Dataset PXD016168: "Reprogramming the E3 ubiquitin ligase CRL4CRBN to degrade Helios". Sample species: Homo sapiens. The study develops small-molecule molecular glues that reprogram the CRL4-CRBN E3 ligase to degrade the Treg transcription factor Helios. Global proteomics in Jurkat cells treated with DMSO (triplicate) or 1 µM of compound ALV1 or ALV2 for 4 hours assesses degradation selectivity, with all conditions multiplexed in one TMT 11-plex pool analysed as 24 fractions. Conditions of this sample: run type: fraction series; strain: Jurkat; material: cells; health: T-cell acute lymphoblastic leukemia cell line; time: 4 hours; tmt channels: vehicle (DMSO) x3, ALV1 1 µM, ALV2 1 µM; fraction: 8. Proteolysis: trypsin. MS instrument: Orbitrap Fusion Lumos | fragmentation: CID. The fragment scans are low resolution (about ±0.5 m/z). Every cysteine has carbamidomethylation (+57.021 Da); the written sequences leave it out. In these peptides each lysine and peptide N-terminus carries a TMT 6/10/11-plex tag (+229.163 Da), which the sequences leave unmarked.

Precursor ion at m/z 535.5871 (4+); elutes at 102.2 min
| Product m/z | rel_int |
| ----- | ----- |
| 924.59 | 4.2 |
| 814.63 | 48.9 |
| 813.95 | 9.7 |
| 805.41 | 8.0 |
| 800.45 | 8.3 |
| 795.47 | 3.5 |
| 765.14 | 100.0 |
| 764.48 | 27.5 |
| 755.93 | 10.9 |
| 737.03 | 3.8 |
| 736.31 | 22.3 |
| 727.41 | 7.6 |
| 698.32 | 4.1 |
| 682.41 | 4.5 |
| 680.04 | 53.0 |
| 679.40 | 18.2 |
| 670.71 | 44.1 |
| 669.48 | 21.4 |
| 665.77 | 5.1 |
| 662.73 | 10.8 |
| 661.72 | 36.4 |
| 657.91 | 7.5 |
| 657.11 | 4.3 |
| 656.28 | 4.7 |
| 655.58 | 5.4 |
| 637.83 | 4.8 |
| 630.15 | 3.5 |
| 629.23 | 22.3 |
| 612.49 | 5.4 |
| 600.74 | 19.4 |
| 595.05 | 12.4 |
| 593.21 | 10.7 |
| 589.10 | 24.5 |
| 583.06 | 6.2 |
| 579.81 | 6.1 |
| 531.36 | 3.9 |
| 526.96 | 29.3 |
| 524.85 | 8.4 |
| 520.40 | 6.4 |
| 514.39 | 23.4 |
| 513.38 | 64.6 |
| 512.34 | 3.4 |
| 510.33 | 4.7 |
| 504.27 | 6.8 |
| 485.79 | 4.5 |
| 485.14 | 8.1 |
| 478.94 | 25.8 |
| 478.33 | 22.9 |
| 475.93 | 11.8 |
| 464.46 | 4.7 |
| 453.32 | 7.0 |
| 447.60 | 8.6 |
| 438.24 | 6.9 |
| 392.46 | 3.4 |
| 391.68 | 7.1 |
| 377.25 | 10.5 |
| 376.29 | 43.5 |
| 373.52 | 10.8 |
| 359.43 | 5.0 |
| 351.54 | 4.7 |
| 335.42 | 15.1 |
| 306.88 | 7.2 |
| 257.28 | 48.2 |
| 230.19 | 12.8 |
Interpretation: TGKPLPFGTLGVHK
P(correct): 0.99
Lower-ranked matches: n/a
Elemental formula: C92[13C]12H170N21[15N]3O23; Intensity explained: 49%; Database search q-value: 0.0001; Source protein: DNA ligase 3 (LIG3, P49916); Location: 568-581; Residues whose order the peaks leave open: T1-K3, P4-L5
Annotated peaks:
257.28: y(2)²⁺
335.42: y(4)²⁺
373.52: b(3)²⁺
376.29: y(1)
377.25: y(1)+i
478.33: b(5)²⁺
513.38: y(2)
514.39: y(2)+i
526.96: b(6)²⁺
589.10: b(13)³⁺
593.21: y(9)²⁺
600.74: b(7)²⁺
612.49: y(3)
629.23: b(8)²⁺
669.48: y(4)
670.71: b(9)-H2O²⁺
679.40: b(9)²⁺
736.31: b(10)²⁺
764.48: b(11)²⁺ or y(5)-H2O
813.95: b(12)²⁺